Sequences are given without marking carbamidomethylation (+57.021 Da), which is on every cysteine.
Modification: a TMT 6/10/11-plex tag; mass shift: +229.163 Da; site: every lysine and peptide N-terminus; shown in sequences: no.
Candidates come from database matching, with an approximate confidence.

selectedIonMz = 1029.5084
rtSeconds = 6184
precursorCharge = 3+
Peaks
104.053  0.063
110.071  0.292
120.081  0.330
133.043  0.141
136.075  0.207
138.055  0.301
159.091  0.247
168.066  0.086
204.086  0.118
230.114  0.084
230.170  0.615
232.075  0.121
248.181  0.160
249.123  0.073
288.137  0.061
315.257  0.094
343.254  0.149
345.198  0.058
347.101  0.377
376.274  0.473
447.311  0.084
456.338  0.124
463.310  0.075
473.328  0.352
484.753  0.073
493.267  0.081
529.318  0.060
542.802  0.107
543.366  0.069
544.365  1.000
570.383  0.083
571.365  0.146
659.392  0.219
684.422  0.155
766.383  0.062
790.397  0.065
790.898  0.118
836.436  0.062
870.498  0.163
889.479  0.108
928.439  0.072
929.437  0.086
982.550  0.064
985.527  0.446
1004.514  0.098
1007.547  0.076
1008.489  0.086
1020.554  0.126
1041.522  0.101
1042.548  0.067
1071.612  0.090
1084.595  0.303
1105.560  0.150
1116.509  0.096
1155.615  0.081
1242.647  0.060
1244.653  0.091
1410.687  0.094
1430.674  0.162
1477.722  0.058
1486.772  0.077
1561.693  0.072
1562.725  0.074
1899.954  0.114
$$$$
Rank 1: LLNNWDVCADM[Oxidation]VGTFTDTEDPAK
Reliability: highly likely
Modifications: oxidation on M11
Monoisotopic mass: 3085.4778 Da
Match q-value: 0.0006
Observed mass: 3085.503 Da
Order not fixed by the main ion series: C8-D10, M11-V12, G13-F15, T18-E19
Ion assignments:
- 104.053: imm(M)
- 120.081: imm(F)
- 133.043: imm(C(cam))
- 159.091: imm(W)
- 230.170: whole tag
- 232.075: internal CA
- 249.123: internal TF
- 315.257: a1+
- 343.254: b1+
- 347.101: internal CAD
- 376.274: y1+
- 447.311: y2+
- 456.338: b2+
- 544.365: y3+
- 570.383: b3+
- 659.392: y4+
- 684.422: b4+
- 870.498: b5+
- 889.479: y6+
- 985.527: b6+
- 1004.514: y7+
- 1084.595: b7+
- 1105.560: y8+
- 1410.687: y11+
- 1430.674: b10+

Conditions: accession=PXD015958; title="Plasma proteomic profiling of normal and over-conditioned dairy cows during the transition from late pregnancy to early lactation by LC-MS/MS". Organism of origin: Bos taurus. Sample conditions: strain: Holstein; material: blood plasma. The protein sample was treated with trypsin for digestion. Acquisition instrument: Q Exactive Plus.